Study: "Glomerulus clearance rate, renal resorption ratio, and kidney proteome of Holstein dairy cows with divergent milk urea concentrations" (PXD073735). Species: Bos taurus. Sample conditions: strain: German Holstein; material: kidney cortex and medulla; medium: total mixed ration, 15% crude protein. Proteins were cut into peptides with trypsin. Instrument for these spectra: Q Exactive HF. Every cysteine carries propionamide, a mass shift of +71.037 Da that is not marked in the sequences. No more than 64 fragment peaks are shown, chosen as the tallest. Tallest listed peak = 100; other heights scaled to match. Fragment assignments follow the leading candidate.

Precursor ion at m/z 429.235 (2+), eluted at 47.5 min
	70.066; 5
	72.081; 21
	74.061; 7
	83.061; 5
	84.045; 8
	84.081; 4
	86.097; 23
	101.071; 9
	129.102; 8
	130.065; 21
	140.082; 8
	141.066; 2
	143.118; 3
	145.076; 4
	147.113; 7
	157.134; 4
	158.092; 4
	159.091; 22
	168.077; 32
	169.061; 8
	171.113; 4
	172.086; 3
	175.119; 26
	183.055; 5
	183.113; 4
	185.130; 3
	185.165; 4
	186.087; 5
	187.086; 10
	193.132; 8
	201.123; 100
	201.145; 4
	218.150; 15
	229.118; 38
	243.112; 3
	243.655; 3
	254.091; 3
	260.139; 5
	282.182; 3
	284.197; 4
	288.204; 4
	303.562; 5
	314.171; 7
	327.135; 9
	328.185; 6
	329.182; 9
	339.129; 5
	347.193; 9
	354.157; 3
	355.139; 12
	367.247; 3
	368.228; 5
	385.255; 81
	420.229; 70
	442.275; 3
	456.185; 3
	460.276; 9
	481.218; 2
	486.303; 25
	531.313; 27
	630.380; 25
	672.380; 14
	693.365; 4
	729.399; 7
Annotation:
175.119: y1
288.204: y2
385.255: y3
486.303: y4
243.655: y4^2+
672.380: y5
729.399: y6
186.087: b2
367.247: y3-H2O
368.228: y3-NH3
328.185: y5-NH3^2+
168.077: b2-H2O
169.061: b2-NH3
354.157: b3-H2O
355.139: b3-NH3
456.185: b4-NH3
101.071: a1
158.092: a2
420.229: p-H2O^2+
70.066: imm P
74.061: imm T
84.045: imm Q-NH3
86.097: imm L/I
159.091: imm W
Interpretation: QGWTPLR
Posterior probability: 0.99
Other candidates: none in contention
Molecular formula: C39H60N12O10
Theoretical neutral mass: 856.4555 Da
Intensity explained: 48%
Cleavages seen: 6 of 6
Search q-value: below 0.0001
Protein's organism: Bos taurus
Precursor neutral mass: 856.455 Da
Stretches of unproven order: none
Probably mixed in: DLVAIEAK (2+, m/z 429.75): y1 147.113, y2 218.150, b2 229.118, y3 347.193, y4 460.276, y5 531.313, y6 630.380